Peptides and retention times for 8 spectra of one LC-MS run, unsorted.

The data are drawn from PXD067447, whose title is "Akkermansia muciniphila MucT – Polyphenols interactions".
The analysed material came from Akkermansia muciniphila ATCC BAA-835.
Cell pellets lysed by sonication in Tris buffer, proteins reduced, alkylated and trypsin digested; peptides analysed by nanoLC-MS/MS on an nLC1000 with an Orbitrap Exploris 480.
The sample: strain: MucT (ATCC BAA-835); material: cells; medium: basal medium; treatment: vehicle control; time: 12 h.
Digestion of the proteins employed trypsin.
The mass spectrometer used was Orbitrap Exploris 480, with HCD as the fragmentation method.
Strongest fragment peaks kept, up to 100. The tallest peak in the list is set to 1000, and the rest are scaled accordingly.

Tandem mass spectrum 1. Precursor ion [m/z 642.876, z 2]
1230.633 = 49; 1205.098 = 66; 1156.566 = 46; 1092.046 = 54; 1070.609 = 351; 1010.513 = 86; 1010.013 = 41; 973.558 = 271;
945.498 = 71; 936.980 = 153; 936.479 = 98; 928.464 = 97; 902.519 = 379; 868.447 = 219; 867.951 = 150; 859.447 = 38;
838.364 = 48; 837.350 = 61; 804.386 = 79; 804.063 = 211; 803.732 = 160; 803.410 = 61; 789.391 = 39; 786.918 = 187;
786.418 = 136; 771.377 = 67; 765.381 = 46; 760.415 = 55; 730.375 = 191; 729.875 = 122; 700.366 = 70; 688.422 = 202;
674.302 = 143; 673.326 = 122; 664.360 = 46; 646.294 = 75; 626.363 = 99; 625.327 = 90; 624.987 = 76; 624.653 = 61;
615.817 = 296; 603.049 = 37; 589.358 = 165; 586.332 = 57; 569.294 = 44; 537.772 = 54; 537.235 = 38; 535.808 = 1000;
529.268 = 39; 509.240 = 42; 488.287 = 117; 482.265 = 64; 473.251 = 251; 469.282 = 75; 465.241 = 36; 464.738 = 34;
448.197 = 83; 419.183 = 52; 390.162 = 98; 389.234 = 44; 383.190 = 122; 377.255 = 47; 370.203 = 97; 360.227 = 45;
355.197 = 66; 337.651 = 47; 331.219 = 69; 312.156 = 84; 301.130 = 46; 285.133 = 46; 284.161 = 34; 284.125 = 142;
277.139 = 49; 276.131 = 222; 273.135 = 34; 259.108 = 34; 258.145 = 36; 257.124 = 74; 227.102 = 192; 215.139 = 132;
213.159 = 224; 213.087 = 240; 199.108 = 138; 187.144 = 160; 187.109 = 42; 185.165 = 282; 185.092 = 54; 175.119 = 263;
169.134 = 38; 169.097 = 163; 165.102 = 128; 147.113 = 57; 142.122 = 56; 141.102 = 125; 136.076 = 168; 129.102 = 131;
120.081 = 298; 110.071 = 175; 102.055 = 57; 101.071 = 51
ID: LTPADVVSILEK [99%]
Explained peaks: [(102.055, "imm. E"), (129.102, "y(1)-H2O"), (147.113, "y(1)"), (187.144, "a(2)"), (215.139, "b(2)"), (258.145, "y(2)-H2O"), (284.125, "PAD internal"), (383.190, "PADV internal"), (535.808, "y(10)^2+"), (569.294, "PADVVS internal"), (586.332, "y(11)^2+"), (589.358, "y(5)"), (688.422, "y(6)"), (902.519, "y(8)"), (973.558, "y(9)"), (1070.609, "y(10)")]
Looks chimeric with: VIFQPDVPEYFHYILDGVEPEMKERR, 5+, precursor 642.13. Ions: y(1) 175.119, b(2) 213.159, y(2) 331.219, b(3) 360.227, b(4) 488.287, b(6) 700.366, y(7) 945.498, y(10) 1230.633
tR = 45.9 min

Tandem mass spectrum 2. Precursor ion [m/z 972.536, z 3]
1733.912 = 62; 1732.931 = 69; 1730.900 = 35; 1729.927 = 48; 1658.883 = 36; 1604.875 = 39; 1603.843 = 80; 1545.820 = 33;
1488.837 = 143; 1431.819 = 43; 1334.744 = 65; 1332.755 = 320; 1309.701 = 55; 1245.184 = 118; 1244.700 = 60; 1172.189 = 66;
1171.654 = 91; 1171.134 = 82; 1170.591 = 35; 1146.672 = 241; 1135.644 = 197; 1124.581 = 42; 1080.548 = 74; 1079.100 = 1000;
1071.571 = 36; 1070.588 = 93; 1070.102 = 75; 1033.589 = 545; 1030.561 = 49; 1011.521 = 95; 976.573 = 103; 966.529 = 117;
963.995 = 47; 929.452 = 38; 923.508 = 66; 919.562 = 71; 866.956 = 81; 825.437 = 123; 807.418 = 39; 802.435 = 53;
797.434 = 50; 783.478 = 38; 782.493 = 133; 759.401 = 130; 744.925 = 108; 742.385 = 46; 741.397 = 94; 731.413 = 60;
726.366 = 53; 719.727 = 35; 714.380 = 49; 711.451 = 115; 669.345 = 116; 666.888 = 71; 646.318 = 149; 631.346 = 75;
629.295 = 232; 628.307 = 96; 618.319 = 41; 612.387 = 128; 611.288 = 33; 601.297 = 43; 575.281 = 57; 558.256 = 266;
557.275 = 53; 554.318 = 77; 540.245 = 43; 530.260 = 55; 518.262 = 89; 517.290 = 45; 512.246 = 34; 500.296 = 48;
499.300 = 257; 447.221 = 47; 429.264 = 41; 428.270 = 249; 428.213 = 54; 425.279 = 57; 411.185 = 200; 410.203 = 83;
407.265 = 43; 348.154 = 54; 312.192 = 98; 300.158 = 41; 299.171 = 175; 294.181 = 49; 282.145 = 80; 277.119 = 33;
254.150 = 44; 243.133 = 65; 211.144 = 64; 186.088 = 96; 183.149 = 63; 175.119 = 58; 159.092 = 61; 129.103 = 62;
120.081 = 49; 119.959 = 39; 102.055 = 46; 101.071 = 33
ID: QGLEFALPITIEDGVWIGGHAVIAPGVR [99%]
Explained peaks: [(101.071, "a(1)"), (102.055, "imm. E"), (120.081, "imm. F"), (159.092, "imm. W"), (175.119, "y(1)"), (183.149, "LP-CO internal"), (186.088, "b(2)"), (211.144, "LP internal"), (243.133, "LE internal"), (254.150, "PGV internal"), (277.119, "EF internal"), (282.145, "b(3)-NH3"), (294.181, "PIT-H2O internal"), (299.171, "b(3)"), (300.158, "GLE internal"), (312.192, "PIT internal"), (348.154, "EFA internal"), (410.203, "b(4)-H2O"), (411.185, "b(4)-NH3"), (425.279, "LPIT internal"), (428.213, "b(4)"), (428.270, "y(4)"), (447.221, "GLEF internal"), (499.300, "y(5)"), (517.290, "y(11)^2+"), (554.318, "PITIE internal"), (557.275, "b(5)-H2O"), (558.256, "b(5)-NH3"), (575.281, "b(5)"), (612.387, "y(6)"), (628.307, "b(6)-H2O"), (629.295, "b(6)-NH3"), (646.318, "b(6)"), (666.888, "y(13)^2+"), (669.345, "PITIED internal"), (711.451, "y(7)"), (731.413, "a(7)"), (741.397, "b(7)-H2O"), (742.385, "b(7)-NH3"), (744.925, "y(15)^2+"), (759.401, "b(7)"), (782.493, "y(8)"), (802.435, "y(16)^2+"), (866.956, "y(17)^2+"), (919.562, "y(9)"), (923.508, "y(18)^2+"), (966.529, "prec-H2O^3+"), (976.573, "y(10)"), (1030.561, "y(20)^2+"), (1033.589, "y(11)"), (1070.102, "y(21)-H2O^2+"), (1070.588, "b(10)"), (1079.100, "y(21)^2+"), (1135.644, "y(22)^2+"), (1146.672, "y(12)"), (1171.134, "y(23)^2+"), (1244.700, "y(24)^2+"), (1332.755, "y(13)"), (1431.819, "y(14)"), (1488.837, "y(15)"), (1603.843, "y(16)"), (1732.931, "y(17)")]
tR = 52.7 min

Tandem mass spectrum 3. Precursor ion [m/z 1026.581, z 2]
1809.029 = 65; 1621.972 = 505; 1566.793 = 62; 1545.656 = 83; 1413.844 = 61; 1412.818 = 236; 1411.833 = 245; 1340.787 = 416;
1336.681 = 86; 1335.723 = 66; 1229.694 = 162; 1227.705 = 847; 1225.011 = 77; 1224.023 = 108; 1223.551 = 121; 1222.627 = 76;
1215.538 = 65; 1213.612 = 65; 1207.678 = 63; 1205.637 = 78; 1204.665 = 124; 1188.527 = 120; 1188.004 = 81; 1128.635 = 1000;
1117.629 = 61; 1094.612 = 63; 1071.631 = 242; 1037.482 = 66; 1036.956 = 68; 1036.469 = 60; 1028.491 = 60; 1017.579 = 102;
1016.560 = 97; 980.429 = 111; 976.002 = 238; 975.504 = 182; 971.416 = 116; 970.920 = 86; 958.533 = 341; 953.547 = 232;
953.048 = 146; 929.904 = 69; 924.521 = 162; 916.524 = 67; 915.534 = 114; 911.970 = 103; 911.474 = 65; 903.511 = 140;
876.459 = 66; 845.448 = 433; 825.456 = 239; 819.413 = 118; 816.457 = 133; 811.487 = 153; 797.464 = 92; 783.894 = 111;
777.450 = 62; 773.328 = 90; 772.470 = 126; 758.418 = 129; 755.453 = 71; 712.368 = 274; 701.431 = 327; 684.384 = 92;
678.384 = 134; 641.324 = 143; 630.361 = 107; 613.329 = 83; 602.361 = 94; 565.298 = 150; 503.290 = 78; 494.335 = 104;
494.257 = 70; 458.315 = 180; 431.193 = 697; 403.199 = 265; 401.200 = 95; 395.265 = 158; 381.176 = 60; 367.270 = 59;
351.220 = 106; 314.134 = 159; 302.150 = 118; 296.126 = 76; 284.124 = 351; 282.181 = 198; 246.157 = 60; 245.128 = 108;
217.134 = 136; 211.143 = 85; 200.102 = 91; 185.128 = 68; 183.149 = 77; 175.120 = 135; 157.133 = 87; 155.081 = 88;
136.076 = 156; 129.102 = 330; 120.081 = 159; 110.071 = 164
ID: FPGEPLAIVGLLSQGDVIAR [99%]
Explained peaks: [(120.081, "imm. F"), (155.081, "PG internal"), (157.133, "LA-CO internal"), (175.120, "y(1)"), (183.149, "PL-CO internal"), (185.128, "LA internal"), (211.143, "PL internal"), (217.134, "a(2)"), (245.128, "b(2)"), (246.157, "y(2)"), (282.181, "PLA internal"), (284.124, "PGE internal"), (302.150, "b(3)"), (381.176, "PGEP internal"), (395.265, "PLAI internal"), (403.199, "a(4)"), (431.193, "b(4)"), (458.315, "y(4)"), (494.335, "PLAIV internal"), (565.298, "PGEPLA internal"), (613.329, "y(6)-NH3"), (630.361, "y(6)"), (641.324, "b(6)"), (712.368, "b(7)"), (758.418, "y(7)"), (811.487, "y(16)^2+"), (825.456, "b(8)"), (845.448, "y(8)"), (924.521, "b(9)"), (953.048, "y(19)^2+"), (953.547, "y(19)^2+ iso1"), (958.533, "y(9)"), (1017.579, "prec-H2O^2+"), (1071.631, "y(10)"), (1094.612, "b(11)"), (1128.635, "y(11)"), (1227.705, "y(12)"), (1340.787, "y(13)"), (1411.833, "y(14)"), (1621.972, "y(16)")]
tR = 54.4 min

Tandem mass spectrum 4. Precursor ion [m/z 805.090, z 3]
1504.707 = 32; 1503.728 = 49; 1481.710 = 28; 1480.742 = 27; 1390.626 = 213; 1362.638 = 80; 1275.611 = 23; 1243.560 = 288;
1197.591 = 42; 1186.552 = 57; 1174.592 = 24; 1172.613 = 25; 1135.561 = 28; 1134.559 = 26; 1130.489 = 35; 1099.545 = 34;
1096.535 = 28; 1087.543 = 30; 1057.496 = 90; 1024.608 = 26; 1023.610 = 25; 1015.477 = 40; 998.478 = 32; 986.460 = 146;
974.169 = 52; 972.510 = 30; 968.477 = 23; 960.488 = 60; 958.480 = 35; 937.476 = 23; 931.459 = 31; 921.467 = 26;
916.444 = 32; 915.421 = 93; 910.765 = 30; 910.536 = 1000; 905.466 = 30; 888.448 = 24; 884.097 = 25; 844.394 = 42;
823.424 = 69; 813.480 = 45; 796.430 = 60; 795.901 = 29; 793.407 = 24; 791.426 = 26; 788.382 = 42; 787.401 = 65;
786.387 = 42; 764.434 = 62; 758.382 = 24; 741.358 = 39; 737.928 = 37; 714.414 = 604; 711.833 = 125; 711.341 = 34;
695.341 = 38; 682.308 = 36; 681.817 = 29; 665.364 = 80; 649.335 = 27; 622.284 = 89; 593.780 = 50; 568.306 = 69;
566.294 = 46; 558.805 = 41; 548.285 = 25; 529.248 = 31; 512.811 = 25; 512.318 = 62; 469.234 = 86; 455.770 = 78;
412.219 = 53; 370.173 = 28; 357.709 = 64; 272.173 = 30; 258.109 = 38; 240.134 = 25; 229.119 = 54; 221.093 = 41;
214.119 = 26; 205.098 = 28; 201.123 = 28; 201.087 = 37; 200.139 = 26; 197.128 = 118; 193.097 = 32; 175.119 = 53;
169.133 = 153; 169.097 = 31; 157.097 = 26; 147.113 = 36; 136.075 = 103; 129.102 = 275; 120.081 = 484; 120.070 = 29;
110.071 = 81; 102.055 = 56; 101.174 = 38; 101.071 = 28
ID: LDLYSHDAAAEGFIPVPNSAVVK [99%]
Explained peaks: [(102.055, "imm. E"), (110.071, "imm. H"), (120.081, "imm. F"), (129.102, "y(1)-H2O"), (136.075, "imm. Y"), (147.113, "y(1)"), (169.133, "PV-CO internal"), (197.128, "PV internal"), (201.087, "AE internal"), (201.123, "a(2)"), (205.098, "GF internal"), (214.119, "AAA internal"), (229.119, "b(2)"), (258.109, "DAA internal"), (357.709, "y(7)^2+"), (370.173, "PNSA internal"), (455.770, "y(9)^2+"), (512.318, "y(10)^2+"), (529.248, "b(10)^2+"), (566.294, "PVPNSA internal"), (568.306, "PNSAVV internal"), (593.780, "b(11)^2+"), (622.284, "b(12)^2+"), (711.341, "b(6)-H2O"), (714.414, "y(7)"), (813.480, "y(8)"), (844.394, "b(7)"), (910.536, "y(9)"), (915.421, "b(8)"), (986.460, "b(9)"), (1023.610, "y(10)"), (1024.608, "y(10) iso1"), (1057.496, "b(10)"), (1186.552, "b(11)"), (1243.560, "b(12)"), (1362.638, "a(13)"), (1390.626, "b(13)"), (1503.728, "b(14)")]
tR = 34.5 min

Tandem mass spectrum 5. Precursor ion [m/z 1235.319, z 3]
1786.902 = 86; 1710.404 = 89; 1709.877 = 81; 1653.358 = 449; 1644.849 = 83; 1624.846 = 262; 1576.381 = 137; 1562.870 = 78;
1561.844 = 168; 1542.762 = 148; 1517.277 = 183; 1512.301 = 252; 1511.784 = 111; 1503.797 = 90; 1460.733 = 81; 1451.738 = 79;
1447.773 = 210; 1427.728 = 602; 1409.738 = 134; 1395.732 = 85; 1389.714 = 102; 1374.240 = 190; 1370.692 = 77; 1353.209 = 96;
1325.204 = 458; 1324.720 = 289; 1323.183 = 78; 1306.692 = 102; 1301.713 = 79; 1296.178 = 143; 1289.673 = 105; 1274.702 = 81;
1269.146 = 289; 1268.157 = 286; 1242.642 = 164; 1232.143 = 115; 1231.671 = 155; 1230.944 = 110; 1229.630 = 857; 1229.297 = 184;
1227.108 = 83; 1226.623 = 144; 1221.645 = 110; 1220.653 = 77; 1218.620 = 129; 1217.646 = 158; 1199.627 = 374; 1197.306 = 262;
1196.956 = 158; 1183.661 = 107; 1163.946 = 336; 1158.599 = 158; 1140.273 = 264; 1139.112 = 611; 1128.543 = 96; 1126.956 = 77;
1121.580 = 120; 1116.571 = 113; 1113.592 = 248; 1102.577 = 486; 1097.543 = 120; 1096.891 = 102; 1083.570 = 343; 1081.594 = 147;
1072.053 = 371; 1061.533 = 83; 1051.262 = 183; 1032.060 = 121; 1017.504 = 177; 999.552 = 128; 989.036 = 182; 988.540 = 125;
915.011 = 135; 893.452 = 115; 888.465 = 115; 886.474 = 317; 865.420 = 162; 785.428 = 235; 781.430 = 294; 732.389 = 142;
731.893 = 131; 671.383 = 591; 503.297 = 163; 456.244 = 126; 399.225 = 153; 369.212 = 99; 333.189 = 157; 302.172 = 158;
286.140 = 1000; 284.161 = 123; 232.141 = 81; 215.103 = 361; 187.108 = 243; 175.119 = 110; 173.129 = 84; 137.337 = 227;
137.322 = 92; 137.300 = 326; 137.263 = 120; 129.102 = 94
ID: DVALGPEQFVLHRVPGLFSVDGQENLTNPAGLTGR [99%]
Explained peaks: [(175.119, "y(1)"), (187.108, "a(2)"), (215.103, "b(2)"), (232.141, "y(2)"), (286.140, "b(3)"), (333.189, "y(3)"), (399.225, "b(4)"), (456.244, "b(5)"), (503.297, "y(5)"), (671.383, "y(7)"), (731.893, "b(13)^2+"), (732.389, "b(13)^2+ iso1"), (781.430, "b(14)^2+"), (785.428, "y(8)"), (886.474, "y(9)"), (915.011, "b(17)^2+"), (988.540, "b(18)^2+"), (989.036, "b(18)^2+ iso1"), (999.552, "y(10)"), (1032.060, "b(19)^2+"), (1072.053, "y(21)^2+"), (1081.594, "b(20)^2+"), (1113.592, "y(11)"), (1121.580, "y(22)^2+"), (1139.112, "b(21)^2+"), (1140.273, "y(32)^3+"), (1158.599, "b(22)-H2O^2+"), (1163.946, "y(33)^3+"), (1199.627, "y(23)^2+"), (1229.297, "prec-H2O^3+"), (1229.630, "prec-NH3^3+"), (1242.642, "y(12)"), (1268.157, "y(24)^2+"), (1289.673, "b(12)-NH3"), (1296.178, "b(24)^2+"), (1306.692, "b(12)"), (1324.720, "y(25)^2+"), (1353.209, "b(25)^2+"), (1370.692, "y(13)"), (1374.240, "y(26)^2+"), (1409.738, "b(26)^2+"), (1427.728, "y(14)"), (1447.773, "y(27)^2+"), (1451.738, "b(27)-NH3^2+"), (1511.784, "y(28)^2+"), (1517.277, "b(28)^2+"), (1542.762, "y(15)"), (1561.844, "b(14)"), (1624.846, "y(30)^2+"), (1644.849, "y(31)-NH3^2+"), (1653.358, "y(31)^2+"), (1709.877, "y(32)^2+")]
tR = 45.0 min

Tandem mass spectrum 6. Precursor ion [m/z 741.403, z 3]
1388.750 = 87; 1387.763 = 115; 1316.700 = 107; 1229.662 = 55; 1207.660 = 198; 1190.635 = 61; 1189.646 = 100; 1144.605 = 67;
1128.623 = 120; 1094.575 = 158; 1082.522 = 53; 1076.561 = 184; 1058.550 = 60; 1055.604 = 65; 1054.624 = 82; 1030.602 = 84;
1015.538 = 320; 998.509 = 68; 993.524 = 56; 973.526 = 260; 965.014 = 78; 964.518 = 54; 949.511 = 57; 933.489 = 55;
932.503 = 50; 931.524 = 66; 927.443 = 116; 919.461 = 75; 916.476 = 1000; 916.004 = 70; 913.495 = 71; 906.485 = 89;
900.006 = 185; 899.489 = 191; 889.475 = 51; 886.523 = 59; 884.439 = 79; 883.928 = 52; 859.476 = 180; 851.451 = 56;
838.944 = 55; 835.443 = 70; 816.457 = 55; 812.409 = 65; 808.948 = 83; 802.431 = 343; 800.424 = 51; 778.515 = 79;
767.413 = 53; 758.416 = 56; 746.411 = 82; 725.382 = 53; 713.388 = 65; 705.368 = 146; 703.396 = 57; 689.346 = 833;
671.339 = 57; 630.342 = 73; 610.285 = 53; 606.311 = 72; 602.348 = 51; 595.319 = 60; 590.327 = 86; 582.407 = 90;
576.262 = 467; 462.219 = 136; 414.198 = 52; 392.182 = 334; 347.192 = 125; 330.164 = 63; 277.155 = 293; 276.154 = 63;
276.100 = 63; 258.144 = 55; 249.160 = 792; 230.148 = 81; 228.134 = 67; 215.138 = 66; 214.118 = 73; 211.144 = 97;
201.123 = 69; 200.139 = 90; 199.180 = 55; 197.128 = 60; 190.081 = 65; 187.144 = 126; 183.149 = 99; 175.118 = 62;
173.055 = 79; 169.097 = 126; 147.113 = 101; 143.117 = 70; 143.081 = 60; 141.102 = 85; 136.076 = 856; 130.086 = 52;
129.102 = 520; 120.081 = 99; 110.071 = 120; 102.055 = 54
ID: YLDLTTKASTLVNLLNDAEK [99%]
Explained peaks: [(102.055, "imm. E"), (129.102, "y(1)-H2O"), (130.086, "y(1)-NH3"), (136.076, "imm. Y"), (147.113, "y(1)"), (187.144, "LT-CO internal"), (197.128, "LT-H2O internal"), (200.139, "KA internal"), (214.118, "VN internal"), (215.138, "LT internal"), (228.134, "NL internal"), (230.148, "TK internal"), (249.160, "a(2)"), (258.144, "y(2)-H2O"), (276.154, "y(2)"), (277.155, "b(2)"), (330.164, "y(3)-NH3"), (347.192, "y(3)"), (392.182, "b(3)"), (414.198, "LNDA internal"), (462.219, "y(4)"), (576.262, "y(5)"), (595.319, "b(11)-H2O^2+"), (606.311, "b(5)"), (671.339, "y(6)-H2O"), (689.346, "y(6)"), (758.416, "y(14)^2+"), (800.424, "y(15)-NH3^2+"), (802.431, "y(7)"), (808.948, "y(15)^2+"), (835.443, "b(7)"), (859.476, "y(16)^2+"), (889.475, "b(8)-NH3"), (906.485, "b(8)"), (916.004, "y(17)^2+"), (916.476, "y(8)"), (964.518, "y(18)-H2O^2+"), (965.014, "b(18)-H2O^2+"), (973.526, "y(18)^2+"), (993.524, "b(9)"), (998.509, "y(9)-NH3"), (1015.538, "y(9)"), (1076.561, "b(10)-H2O"), (1094.575, "b(10)"), (1128.623, "y(10)"), (1189.646, "b(11)-H2O"), (1190.635, "b(11)-NH3"), (1207.660, "b(11)"), (1229.662, "y(11)"), (1316.700, "y(12)"), (1387.763, "y(13)")]
tR = 44.4 min

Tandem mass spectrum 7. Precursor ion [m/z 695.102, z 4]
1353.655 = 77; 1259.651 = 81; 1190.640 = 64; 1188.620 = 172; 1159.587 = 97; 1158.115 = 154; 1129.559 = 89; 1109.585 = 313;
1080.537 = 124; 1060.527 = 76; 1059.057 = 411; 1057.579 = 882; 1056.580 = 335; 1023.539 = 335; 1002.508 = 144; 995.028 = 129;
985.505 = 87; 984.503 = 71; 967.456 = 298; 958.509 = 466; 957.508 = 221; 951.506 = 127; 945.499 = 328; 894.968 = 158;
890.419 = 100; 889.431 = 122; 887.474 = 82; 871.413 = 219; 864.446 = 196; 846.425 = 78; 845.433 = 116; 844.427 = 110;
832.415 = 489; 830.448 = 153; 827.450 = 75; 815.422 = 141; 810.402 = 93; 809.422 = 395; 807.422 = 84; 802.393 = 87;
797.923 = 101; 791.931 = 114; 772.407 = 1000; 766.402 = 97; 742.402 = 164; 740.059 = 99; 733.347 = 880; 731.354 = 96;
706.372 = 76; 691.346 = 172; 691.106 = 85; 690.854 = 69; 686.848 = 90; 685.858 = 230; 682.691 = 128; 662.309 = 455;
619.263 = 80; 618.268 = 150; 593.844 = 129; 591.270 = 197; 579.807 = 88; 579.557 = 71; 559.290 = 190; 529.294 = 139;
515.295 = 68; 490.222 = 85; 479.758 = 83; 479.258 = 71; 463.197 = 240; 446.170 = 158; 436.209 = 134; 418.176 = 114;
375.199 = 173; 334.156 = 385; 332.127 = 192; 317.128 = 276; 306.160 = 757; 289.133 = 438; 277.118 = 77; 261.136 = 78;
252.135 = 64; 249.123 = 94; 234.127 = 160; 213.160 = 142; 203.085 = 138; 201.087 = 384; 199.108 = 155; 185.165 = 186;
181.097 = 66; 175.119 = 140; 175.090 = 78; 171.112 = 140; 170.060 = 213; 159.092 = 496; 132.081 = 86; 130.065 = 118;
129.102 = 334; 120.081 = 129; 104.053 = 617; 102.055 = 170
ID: WFEPTAGSLEAMRDLKLVAATDAER [99%]
Explained peaks: [(102.055, "imm. E"), (104.053, "imm. M"), (120.081, "imm. F"), (159.092, "imm. W"), (171.112, "VA internal"), (175.090, "AM-CO internal"), (175.119, "y(1)"), (181.097, "PT-H2O internal"), (185.165, "LV-CO internal"), (199.108, "PT internal"), (201.087, "EA internal"), (203.085, "AM internal"), (213.160, "LV internal"), (249.123, "FE-CO internal"), (277.118, "FE internal"), (306.160, "a(2)"), (332.127, "EAM internal"), (334.156, "b(2)"), (375.199, "y(3)"), (463.197, "b(3)"), (490.222, "y(4)"), (579.557, "y(22)^4+"), (579.807, "y(22)^4+ iso1"), (591.270, "y(5)"), (593.844, "y(11)^2+"), (662.309, "y(6)"), (682.691, "y(19)^3+"), (690.854, "prec-NH3^4+"), (691.106, "prec-NH3^4+ iso1"), (706.372, "y(20)^3+"), (733.347, "y(7)"), (740.059, "y(21)^3+"), (772.407, "y(22)^3+"), (815.422, "y(23)^3+"), (830.448, "y(15)^2+"), (832.415, "y(8)"), (864.446, "y(24)^3+"), (894.968, "y(16)^2+"), (945.499, "y(9)"), (951.506, "y(17)^2+"), (995.028, "y(18)^2+"), (1023.539, "y(19)^2+"), (1056.580, "y(10)-NH3"), (1059.057, "y(20)^2+"), (1109.585, "y(21)^2+"), (1158.115, "y(22)^2+")]
tR = 40.4 min

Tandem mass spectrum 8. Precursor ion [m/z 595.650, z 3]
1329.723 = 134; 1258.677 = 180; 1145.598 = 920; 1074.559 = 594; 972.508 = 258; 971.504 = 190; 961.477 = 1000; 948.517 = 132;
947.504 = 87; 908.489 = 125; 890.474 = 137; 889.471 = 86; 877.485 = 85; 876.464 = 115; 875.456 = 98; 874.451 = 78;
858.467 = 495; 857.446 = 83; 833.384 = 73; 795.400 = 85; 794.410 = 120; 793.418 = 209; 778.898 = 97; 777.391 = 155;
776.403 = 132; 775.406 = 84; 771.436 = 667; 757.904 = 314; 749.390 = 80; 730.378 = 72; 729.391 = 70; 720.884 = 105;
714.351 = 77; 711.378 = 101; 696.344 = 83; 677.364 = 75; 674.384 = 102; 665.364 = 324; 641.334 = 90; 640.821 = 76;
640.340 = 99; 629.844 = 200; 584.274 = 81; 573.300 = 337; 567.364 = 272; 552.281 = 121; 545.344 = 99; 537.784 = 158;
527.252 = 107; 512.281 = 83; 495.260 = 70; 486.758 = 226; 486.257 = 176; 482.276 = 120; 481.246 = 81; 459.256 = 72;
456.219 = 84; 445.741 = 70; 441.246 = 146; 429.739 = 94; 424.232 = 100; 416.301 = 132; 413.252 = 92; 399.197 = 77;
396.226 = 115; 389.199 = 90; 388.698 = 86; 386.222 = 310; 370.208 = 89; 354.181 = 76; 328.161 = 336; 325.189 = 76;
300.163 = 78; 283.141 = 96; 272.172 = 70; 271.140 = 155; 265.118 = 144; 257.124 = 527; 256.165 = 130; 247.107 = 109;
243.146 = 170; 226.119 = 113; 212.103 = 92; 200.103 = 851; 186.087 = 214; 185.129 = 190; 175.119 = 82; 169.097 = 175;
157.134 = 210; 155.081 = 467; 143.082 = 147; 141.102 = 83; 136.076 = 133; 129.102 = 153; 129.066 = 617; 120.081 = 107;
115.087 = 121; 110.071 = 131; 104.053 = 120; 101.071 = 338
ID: AGAAGQAIALCSPEEIRK [99%]
Explained peaks: [(101.071, "a(2)"), (115.087, "AA-CO internal"), (129.066, "b(2)"), (129.102, "y(1)-H2O"), (143.082, "AA internal"), (157.134, "AI-CO internal"), (185.129, "AI internal"), (186.087, "GQ internal"), (200.103, "b(3)"), (243.146, "a(4)"), (256.165, "AIA internal"), (257.124, "AGQ internal"), (271.140, "b(4)"), (328.161, "b(5)"), (370.208, "GQAI internal"), (386.222, "y(6)^2+"), (416.301, "y(3)"), (429.739, "y(7)^2+"), (456.219, "b(6)"), (481.246, "y(8)^2+"), (527.252, "b(7)"), (537.784, "y(9)^2+"), (545.344, "y(4)"), (573.300, "y(10)^2+"), (629.844, "y(11)^2+"), (640.340, "b(8)"), (665.364, "y(12)^2+"), (674.384, "y(5)"), (711.378, "b(9)"), (720.884, "y(13)-NH3^2+"), (729.391, "y(13)^2+"), (749.390, "y(14)-NH3^2+"), (757.904, "y(14)^2+"), (771.436, "y(6)"), (793.418, "y(15)^2+"), (857.446, "y(17)^2+"), (858.467, "y(7)"), (961.477, "y(8)"), (1074.559, "y(9)"), (1145.598, "y(10)"), (1258.677, "y(11)"), (1329.723, "y(12)")]
tR = 25.8 min